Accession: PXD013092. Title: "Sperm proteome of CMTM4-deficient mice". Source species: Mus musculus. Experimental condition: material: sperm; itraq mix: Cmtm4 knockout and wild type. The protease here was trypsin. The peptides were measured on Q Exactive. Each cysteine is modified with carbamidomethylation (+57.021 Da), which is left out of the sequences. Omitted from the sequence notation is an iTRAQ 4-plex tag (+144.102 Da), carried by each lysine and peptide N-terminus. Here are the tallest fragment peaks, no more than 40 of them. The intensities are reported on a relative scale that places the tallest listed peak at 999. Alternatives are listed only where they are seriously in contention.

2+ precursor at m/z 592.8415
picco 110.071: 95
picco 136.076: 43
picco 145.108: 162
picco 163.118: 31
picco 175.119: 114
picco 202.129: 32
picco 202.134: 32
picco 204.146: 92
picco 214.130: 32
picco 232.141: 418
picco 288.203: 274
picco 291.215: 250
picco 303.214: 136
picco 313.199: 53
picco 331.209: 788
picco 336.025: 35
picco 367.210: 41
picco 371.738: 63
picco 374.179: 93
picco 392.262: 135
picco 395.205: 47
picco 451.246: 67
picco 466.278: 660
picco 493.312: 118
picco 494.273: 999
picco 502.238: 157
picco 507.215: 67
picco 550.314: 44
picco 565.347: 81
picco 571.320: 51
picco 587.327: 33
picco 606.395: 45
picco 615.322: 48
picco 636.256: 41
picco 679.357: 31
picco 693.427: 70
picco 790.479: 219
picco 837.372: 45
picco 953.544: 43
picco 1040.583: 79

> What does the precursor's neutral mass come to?
1183.668 Da, i.e. (m/z − 1.00728) × 2.

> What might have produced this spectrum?
SYPSLTTK, almost certain

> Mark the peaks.
232.141 (b1), 291.215 (y1), 790.479 (y6), 145.108 (tag ion), 392.262 (y2), 493.312 (y3), 204.146 (a1), 693.427 (y5), 395.205 (b2), 606.395 (y4), 953.544 (y7), 136.076 (imm Y), 367.210 (a2)

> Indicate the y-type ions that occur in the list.
y1, y2, y3, y4, y5, y6 and y7.

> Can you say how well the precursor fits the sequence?
Theoretical m/z 592.8419; mass error -0.7 ppm.